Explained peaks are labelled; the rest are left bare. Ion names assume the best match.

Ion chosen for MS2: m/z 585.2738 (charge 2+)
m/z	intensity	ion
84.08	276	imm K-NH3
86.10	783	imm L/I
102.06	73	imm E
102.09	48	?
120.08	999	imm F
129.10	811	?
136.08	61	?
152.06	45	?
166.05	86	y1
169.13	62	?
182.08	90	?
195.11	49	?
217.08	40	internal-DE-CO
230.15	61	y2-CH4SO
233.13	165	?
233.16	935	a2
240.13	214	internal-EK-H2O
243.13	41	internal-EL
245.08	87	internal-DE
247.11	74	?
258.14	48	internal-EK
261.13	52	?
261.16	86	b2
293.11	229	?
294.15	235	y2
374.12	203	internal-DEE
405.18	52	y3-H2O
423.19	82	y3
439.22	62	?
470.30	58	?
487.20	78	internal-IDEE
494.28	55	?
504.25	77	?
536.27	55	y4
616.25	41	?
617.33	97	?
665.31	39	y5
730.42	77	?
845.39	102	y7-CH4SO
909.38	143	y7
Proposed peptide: FIDEELEKM[Oxidation]
Conf.: 99%
Chemical formula: C51H80N10O19S
Theoretical neutral mass: 1168.5322 Da
Error: +0.7 ppm
Share of listed intensity explained: 69%
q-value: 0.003
Source protein: Histone-lysine N-methyltransferase SETDB1 (SETDB1, Q15047)
Position in protein: 43-51
Neutral mass: 1168.533 Da
Residues whose order the peaks leave open: F1-I2, D3-E4

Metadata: Derived from Homo sapiens. Sample conditions: material: kidney tumour tissue; clinical group: renal cell carcinoma; extract: HLA class I immunopeptides (W6/32 immunoprecipitation); fraction: 4. The experiment did not involve protease digestion of the sample. The instrument in this experiment was Q Exactive HF.